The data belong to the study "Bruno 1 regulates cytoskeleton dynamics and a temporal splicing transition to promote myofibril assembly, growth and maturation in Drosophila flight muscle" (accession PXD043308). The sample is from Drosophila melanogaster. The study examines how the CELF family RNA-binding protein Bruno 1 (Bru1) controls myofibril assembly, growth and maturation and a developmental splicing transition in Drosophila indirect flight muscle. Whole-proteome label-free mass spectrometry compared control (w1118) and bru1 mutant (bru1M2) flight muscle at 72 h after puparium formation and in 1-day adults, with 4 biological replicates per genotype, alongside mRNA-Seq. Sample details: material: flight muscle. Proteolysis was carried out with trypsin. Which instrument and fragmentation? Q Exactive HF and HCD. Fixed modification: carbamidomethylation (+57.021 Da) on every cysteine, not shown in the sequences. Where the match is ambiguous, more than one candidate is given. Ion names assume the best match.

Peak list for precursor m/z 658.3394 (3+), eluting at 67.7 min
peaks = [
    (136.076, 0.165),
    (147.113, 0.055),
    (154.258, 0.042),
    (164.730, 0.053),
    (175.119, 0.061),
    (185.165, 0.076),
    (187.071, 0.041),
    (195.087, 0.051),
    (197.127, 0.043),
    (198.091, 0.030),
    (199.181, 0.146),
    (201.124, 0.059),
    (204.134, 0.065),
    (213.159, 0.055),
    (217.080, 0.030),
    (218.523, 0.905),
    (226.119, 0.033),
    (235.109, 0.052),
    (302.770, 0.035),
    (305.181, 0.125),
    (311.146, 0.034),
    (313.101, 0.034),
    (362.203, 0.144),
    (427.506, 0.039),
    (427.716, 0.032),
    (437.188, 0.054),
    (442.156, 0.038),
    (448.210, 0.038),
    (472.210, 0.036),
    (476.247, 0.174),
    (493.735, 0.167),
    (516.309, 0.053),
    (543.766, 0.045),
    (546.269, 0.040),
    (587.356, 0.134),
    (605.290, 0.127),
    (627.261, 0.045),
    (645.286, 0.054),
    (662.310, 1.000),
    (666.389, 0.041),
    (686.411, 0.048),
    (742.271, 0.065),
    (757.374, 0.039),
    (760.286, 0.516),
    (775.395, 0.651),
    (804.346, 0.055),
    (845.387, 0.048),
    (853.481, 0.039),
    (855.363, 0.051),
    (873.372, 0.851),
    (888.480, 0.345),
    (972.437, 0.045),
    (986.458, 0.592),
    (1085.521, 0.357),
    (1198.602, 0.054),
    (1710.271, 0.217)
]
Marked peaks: y1 147.113, int(LV-CO) 185.165, int(GE) 187.071, b2 195.087, y2 204.134, int(LV) 213.159, int(SE) 217.080, int(FS) 235.109, y3 305.181, y4 362.203, b8^2 437.188, y5 476.247, b9^2 493.735, y6 605.290, y7-NH3 645.286, y7 662.310, b7-H2O 742.271, y8-H2O 757.374, b7 760.286, y8 775.395, b8-H2O 855.363, b8 873.372, y9 888.480, b9 986.458, b10 1085.521, b11 1198.602
Potential peptides:
  GHFSDSEILVLLGENGTGK, confident, 99%
Modified residues: none | Elemental formula: C86H137N23O30 | Theoretical neutral mass: 1971.9902 Da | Explained intensity: 69% | Cleavages seen: 13 of 18 | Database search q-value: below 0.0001 | Protein: Protein Pixie (pix, Q9VSS1) | Position in protein: 375-393 | Precursor neutral mass: 1971.996 Da